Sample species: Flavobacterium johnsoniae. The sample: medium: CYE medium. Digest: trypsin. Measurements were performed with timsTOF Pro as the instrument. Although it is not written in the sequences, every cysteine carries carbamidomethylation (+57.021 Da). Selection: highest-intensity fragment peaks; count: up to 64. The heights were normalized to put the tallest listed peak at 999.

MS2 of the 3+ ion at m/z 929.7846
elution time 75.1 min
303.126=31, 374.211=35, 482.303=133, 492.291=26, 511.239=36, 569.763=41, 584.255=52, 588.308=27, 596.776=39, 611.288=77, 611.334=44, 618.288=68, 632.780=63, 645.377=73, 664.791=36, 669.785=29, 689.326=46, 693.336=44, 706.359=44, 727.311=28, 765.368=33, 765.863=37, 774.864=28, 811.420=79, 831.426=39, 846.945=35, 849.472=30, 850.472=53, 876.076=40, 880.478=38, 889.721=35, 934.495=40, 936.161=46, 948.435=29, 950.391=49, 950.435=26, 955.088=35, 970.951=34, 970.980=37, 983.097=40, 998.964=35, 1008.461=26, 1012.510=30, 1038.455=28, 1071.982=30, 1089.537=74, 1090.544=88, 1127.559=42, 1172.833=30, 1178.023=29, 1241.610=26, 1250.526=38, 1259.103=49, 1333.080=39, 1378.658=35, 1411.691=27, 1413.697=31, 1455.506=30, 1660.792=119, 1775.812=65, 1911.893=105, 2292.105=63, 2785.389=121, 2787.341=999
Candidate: YKGFDPGASN[Deamidated]GAPIGGGIDYGFYPIPR - 85%
PTMs: deamidation on N10; Formula: C130H183N31O38; Theoretical neutral mass: 2786.3340 Da; Precursor error: -0.7 ppm; Matched intensity: 50%; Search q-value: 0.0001; Source protein: SusC-like TonB-dependent receptor (Fjoh_2431, A5FH56); Taxon: Flavobacterium johnsoniae; Order not shown by the fragments: Y1-F4, P6-G7, A8-N10, P13-I14, G15-I18, G21-F22, P24-R27
What each peak is: 374.21 -> YPI internal | 482.30 -> y4 | 611.29 -> b5 | 645.38 -> y5 | 706.36 -> y13^2 | 765.37 -> b7 | 811.42 -> y15^2 | 846.95 -> y16^2 | 849.47 -> y7 | 1012.51 -> y8 | 1038.46 -> b10 | 1071.98 -> b22^2 | 1127.56 -> y9 | 1411.69 -> y13 | 1660.79 -> b18 | 1775.81 -> b19 | 2292.11 -> y23 | 2787.34 -> p